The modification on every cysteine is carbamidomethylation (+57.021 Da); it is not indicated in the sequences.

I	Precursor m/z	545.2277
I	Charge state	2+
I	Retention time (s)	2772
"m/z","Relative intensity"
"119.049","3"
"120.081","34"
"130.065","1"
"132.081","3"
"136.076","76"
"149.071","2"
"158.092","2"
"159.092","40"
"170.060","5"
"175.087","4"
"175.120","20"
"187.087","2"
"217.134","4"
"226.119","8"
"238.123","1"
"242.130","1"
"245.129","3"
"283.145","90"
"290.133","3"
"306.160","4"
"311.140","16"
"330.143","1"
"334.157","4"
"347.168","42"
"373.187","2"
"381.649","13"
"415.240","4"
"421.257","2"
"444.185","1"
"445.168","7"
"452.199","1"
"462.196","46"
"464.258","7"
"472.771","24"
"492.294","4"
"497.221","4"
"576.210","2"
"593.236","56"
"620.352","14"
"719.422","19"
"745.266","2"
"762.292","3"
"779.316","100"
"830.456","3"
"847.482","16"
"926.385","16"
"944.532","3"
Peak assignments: [(175.12, "y1"), (347.17, "y3"), (462.20, "y4"), (593.24, "y5"), (779.32, "y6"), (926.39, "y7"), (311.14, "b2"), (497.22, "b3"), (158.09, "y1-NH3"), (330.14, "y3-NH3"), (444.19, "y4-H2O"), (445.17, "y4-NH3"), (576.21, "y5-NH3"), (762.29, "y6-NH3"), (381.65, "y6-NH3 2+"), (283.15, "a2"), (306.16, "int(FW-CO)"), (334.16, "int(FW)"), (120.08, "imm F"), (136.08, "imm Y"), (159.09, "imm W")]
Hits:
  YFWMN[Deamidated]GDR - 99%
Mods: deamidation on N5; Cleavages seen: 6 of 7; Source protein: Clusterin (CLU, P10909); Residues: 151-158

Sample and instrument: The biological source of the sample is Homo sapiens. Fragmentation mode: HCD.